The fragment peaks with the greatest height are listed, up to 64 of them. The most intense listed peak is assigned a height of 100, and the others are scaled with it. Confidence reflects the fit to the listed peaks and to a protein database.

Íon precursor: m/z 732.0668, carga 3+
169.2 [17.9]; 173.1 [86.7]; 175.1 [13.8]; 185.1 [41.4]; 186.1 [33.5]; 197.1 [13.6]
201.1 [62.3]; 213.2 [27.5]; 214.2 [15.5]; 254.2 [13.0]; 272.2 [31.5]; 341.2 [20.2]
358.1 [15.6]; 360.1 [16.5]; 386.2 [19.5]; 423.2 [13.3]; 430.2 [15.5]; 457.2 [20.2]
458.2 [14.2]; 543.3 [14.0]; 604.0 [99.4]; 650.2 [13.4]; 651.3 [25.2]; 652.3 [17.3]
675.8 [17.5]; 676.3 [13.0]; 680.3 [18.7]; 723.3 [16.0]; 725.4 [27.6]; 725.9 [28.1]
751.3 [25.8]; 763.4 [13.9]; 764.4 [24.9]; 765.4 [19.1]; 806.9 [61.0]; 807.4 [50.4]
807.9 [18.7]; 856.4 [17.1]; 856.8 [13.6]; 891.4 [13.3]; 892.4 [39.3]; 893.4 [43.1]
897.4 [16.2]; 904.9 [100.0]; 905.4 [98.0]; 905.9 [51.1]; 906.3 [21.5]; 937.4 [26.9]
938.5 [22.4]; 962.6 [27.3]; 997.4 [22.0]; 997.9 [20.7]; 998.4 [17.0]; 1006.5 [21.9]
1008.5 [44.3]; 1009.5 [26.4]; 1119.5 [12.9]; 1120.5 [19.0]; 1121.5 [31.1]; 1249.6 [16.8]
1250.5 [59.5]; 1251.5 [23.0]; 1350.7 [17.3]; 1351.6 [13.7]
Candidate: SIANPVYVENVAWAHILAAR (99%)
PTMs: none; Calculated monoisotopic mass: 2193.1695 Da; Error: +4.1 ppm; Explained intensity: 43%; Bond coverage: 14 of 19; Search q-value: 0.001; From protein: 3 beta-hydroxysteroid dehydrogenase/Delta 5-->4-isomerase type 1 (Hsd3b1, P24815); Position in protein: 219-238; Taxon: Mus musculus; Order not shown by the fragments: S1-I2, E9-V11, L17-A19
Fragment assignments: y1 at 175.1; y4 at 430.2; y5 at 543.3; y6 at 680.3; y7 at 751.3; y8 at 937.4; y9 at 1008.5; y12 at 1350.7; y12(2+) at 675.8; y13(2+) at 725.4; y14(2+) at 806.9; y15(2+) at 856.4; y16(2+) at 904.9; y16(3+) at 604.0; y18(2+) at 997.4; b2 at 201.1; b3 at 272.2; b4 at 386.2; b3-18 at 254.2; a2 at 173.1; a4 at 358.1; y9 isotope at 1009.5; y12 isotope at 1351.6

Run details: Derived from Mus musculus. The proteins had been digested by trypsin. The spectra come from Orbitrap Fusion Lumos, and fragmentation was by HCD. Expect fragment mass errors of up to 0.5 m/z.